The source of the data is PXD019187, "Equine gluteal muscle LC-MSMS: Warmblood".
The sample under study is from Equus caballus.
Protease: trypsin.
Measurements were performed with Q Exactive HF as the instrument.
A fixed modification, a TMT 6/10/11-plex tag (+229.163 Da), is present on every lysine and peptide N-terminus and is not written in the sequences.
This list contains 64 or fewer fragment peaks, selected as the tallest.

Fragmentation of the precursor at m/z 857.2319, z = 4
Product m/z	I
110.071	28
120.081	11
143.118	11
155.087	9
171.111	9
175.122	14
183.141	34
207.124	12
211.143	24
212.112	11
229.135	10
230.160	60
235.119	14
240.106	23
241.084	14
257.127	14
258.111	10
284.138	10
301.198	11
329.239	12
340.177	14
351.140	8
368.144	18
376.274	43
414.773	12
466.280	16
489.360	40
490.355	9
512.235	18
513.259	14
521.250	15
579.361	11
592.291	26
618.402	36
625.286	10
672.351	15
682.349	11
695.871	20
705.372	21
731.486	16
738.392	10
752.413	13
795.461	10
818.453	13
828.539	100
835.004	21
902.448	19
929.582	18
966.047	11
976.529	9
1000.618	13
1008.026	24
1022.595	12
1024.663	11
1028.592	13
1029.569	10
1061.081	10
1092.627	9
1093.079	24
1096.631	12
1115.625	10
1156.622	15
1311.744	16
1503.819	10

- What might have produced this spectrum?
  1. VHITDM[+15.9949]TLPHLPGLEDLGIQATPLELK	very strong, 99%

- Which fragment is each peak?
  m/z 376.274: y1
m/z 489.360: y2
m/z 618.402: y3
m/z 731.486: y4
m/z 828.539: y5
m/z 414.773: y5^2+
m/z 929.582: y6
m/z 1000.618: y7
m/z 329.239: b1
m/z 795.461: b5
m/z 1156.622: b8
m/z 695.871: b10^2+
m/z 1503.819: b11
m/z 752.413: b11^2+
m/z 1008.026: b16^2+
m/z 672.351: b16^3+
m/z 1093.079: b18^2+
m/z 1092.627: b8-CH4SO
m/z 143.118: int GL-CO
m/z 171.111: int GL
m/z 207.124: int PH-CO
m/z 211.143: int LP
m/z 235.119: int PH
m/z 512.235: int PGLED
m/z 110.071: Imm-H
m/z 490.355: y2 isotope

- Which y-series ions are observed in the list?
  y1, y2, y3, y4, y5, y6 and y7.